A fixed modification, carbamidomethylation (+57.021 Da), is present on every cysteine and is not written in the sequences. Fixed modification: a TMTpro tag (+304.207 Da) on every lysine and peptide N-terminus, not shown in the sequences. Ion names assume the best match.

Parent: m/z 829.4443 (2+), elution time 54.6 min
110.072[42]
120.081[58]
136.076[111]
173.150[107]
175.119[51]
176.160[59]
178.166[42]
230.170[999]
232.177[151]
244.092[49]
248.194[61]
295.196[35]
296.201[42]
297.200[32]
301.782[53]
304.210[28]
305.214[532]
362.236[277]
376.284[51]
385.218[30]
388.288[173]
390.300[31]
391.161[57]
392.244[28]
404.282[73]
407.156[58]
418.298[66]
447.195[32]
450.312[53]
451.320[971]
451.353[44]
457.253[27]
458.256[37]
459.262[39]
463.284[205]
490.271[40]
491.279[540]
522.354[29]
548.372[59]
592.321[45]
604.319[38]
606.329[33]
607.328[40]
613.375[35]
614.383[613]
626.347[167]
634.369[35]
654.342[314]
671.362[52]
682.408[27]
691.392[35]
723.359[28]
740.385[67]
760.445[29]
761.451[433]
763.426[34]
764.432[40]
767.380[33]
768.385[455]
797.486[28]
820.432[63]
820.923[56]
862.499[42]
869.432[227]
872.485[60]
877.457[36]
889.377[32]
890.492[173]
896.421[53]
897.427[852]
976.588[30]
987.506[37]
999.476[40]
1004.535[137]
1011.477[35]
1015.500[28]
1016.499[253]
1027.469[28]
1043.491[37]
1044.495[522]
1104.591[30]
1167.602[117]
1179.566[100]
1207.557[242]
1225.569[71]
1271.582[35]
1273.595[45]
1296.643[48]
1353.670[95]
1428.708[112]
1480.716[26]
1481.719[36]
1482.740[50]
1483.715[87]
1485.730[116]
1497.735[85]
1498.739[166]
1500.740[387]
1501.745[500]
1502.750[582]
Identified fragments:
y1 +K 451.32
y2 +Y 614.38
y3 +F 761.45
y4 +E 890.49
y5 +N 1004.54
y6 +Y 1167.60
y7 +E 1296.64
b1 +G 362.24
b2 +E 491.28
b3 +Y 654.34
b4 +N 768.39
b5 +E 897.43
b6 +F 1044.50
b7 +Y 1207.56
y4-H2O 872.49
y5-NH3 987.51
b6-NH3 1027.47
a2 463.28
a3 626.35
a4 740.39
a5 869.43
a6 1016.50
a7 1179.57
precursor-H2O++ 820.43
precursor-NH3++ 820.92
internal-NE 244.09
internal-NEF 391.16
internal-EYN 407.16
immonium F 120.08
immonium Y 136.08
intact tag 305.21
Leading candidate: GEYNEFYK
Probability: 99%
Mods: only the fixed ones | Molecular formula: C65[13C]14H114N12[15N]4O22 | Precursor error: +5.8 ppm | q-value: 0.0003 | Order taken from the database: none

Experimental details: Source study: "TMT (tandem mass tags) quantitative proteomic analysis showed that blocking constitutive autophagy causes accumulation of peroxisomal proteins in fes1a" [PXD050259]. Biological source: Arabidopsis thaliana. Experimental condition: material: seedlings; medium: MS solid medium. The sample was digested using trypsin. Instrument: Q Exactive HF; fragmentation: HCD.